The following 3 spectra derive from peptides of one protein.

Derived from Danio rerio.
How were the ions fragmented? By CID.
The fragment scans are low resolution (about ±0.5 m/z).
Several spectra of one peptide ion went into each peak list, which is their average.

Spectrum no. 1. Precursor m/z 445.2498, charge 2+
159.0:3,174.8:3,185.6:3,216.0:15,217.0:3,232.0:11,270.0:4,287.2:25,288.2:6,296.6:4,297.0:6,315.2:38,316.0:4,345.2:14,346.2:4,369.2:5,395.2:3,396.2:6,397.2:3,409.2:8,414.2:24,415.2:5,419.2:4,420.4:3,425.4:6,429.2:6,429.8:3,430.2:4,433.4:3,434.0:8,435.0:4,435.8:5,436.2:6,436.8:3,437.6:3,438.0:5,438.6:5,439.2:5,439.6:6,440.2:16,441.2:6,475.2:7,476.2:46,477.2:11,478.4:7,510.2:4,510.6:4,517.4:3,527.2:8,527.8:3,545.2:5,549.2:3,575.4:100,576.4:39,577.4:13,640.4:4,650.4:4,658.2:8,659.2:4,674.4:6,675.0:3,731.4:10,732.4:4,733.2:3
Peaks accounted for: y2 232.0 | y3 345.2 | y4 476.2 | y5 575.4 | y6 674.4 | y7 731.4 | b2 159.0 | b3 216.0 | b4 315.2 | b5 414.2 | b6 545.2 | b7 658.2 | b5-H2O 396.2 | b6-H2O 527.2 | b7-H2O 640.4 | a4 287.2 | b5 isotope 415.2 | y4 isotope 477.2 | y5 isotope 576.4 | b7 isotope 659.2 | y7 isotope 732.4
First choice: TGGVVMLGR (prob. 0.99)

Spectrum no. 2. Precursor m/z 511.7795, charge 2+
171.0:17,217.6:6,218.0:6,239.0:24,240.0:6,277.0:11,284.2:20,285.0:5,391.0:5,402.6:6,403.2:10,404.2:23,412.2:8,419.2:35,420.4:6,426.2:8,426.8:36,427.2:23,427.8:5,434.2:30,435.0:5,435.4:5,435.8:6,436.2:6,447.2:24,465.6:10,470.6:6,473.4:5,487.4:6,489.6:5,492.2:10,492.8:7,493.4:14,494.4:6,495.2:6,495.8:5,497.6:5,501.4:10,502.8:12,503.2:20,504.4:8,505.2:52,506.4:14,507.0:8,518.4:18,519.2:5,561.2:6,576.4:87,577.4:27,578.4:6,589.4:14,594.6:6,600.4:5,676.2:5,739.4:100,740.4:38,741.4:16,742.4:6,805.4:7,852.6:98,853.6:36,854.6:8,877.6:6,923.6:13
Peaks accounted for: y2 218.0 | y4 434.2 | y5 505.2 | y6 576.4 | y7 739.4 | y8 852.6 | y8++ 426.8 | y9 923.6 | b2 171.0 | b3 284.2 | b4 447.2 | b5 518.4 | b6 589.4 | b8 805.4 | y5-H2O 487.4 | prec-H2O++ 502.8 | y5 isotope 506.4 | y6 isotope 577.4 | y7 isotope 740.4 | y8 isotope 853.6
First choice: VALYAASEAK (prob. 0.99)

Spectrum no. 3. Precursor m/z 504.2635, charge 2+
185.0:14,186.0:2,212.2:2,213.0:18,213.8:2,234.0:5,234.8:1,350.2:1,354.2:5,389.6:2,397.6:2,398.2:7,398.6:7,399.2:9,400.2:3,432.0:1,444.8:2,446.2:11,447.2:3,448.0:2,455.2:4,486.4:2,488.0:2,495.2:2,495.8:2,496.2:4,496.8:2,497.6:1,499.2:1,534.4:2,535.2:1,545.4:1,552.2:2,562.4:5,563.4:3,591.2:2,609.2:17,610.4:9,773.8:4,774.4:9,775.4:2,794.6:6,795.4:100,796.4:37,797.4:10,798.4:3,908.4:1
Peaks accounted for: y2 234.0 | y4 446.2 | y5 609.2 | y6 795.4 | y6++ 398.2 | b2 213.0 | b3 399.2 | b4 562.4 | b6 774.4 | y5-H2O 591.2 | a2 185.0 | b3 isotope 400.2 | y4 isotope 447.2 | b6 isotope 775.4 | y6 isotope 796.4
First choice: VLWYPDSK (prob. 0.99)

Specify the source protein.
Acetoacetyl-CoA synthetase (aacs, A3QK15).

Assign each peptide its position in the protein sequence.
VLWYPDSK (17-24), VALYAASEAK (114-123), TGGVVMLGR (532-540).

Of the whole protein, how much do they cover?
The sequence coverage is 27 of 673 residues, equal to 4%.